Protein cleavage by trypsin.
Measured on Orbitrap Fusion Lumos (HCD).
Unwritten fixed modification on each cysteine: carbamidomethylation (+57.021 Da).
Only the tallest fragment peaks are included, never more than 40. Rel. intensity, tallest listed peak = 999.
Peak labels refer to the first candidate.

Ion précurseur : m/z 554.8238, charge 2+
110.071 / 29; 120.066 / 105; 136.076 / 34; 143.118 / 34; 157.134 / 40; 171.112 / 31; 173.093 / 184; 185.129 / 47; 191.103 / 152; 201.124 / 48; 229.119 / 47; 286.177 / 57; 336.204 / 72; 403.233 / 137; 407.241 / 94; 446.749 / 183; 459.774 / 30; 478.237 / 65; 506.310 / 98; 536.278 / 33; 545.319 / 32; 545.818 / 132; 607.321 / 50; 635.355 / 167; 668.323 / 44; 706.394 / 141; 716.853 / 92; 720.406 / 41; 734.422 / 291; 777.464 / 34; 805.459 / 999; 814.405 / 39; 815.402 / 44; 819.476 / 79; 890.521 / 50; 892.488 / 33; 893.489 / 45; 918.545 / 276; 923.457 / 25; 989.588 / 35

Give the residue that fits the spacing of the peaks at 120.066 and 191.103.
The match is alanine (A): gap 71.037, residue mass 71.037.

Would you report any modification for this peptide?
No, there is none to report.

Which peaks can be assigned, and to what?
y1 (120.07); y2 (191.10); b3 (336.20); b4 (407.24); b5 (506.31); b6 (635.36); b7 (734.42); b8 (805.46); b8²⁺ (403.23); b9 (918.55); b9²⁺ (459.77); b10 (989.59); y2-H2O (173.09); y3-H2O (286.18); y9-H2O (892.49); y9-H2O²⁺ (446.75); a8 (777.46); precursor-H2O²⁺ (545.82); AV-CO internal (143.12); AL-CO internal (157.13); AV internal (171.11); AL internal (185.13); VE-CO internal (201.12); VE internal (229.12); immonium H (110.07)

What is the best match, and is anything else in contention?
VVHAVEVALAT
Certainty: 99%

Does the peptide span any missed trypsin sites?
None were missed.

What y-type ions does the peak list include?
y1 and y2.

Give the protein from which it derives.
Alpha-2-HS-glycoprotein (AHSG, P12763, Bos taurus), residues 160 to 170.